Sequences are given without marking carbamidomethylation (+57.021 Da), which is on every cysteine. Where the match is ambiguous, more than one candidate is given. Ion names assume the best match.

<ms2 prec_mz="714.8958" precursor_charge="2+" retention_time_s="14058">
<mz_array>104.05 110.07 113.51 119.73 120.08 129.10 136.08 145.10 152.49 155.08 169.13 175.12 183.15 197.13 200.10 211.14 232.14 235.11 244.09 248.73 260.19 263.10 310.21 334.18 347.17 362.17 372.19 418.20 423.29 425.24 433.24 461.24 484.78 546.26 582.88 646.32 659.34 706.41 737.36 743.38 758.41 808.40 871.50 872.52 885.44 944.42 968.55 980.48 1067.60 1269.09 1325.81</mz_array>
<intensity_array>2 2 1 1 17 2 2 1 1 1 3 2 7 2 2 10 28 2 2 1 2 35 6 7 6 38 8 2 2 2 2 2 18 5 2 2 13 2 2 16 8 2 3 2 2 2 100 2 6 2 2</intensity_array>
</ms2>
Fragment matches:
mz,ion
120.08,F immonium
169.13,int. VP-28
175.12,y1
183.15,int. PL-28
197.13,int. VP
200.10,int. QA
211.14,int. PL
232.14,y2
235.11,a2
244.09,int. AN(deam)G
263.10,b2
310.21,int. VPL
334.18,a3
347.17,y3
362.17,b3
418.20,y4
423.29,int. PLVL
433.24,a4
461.24,b4
484.78,y9^2
546.26,y5
659.34,y6
758.41,y7
871.50,y8
968.55,y9
Ranked matches:
1. FDVVPLVLQAN(deam)GR - almost certain
Elemental formula: C65H105N17O19 | Intensity explained: 82% | Cleavages seen: 11 of 12 | Source protein: Nitric oxide synthase, inducible (NOS2, P35228) | Protein positions: 302-314 | Protein's organism: Homo sapiens | Stretches of unproven order: F1-D2

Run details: Sample from Homo sapiens. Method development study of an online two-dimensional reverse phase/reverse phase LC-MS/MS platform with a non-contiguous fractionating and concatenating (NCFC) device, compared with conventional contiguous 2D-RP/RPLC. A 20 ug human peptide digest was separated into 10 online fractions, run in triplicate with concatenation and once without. Recorded for this sample: fraction: 04. Peptides were produced with trypsin as the protease. For these spectra the fragmentation method was HCD.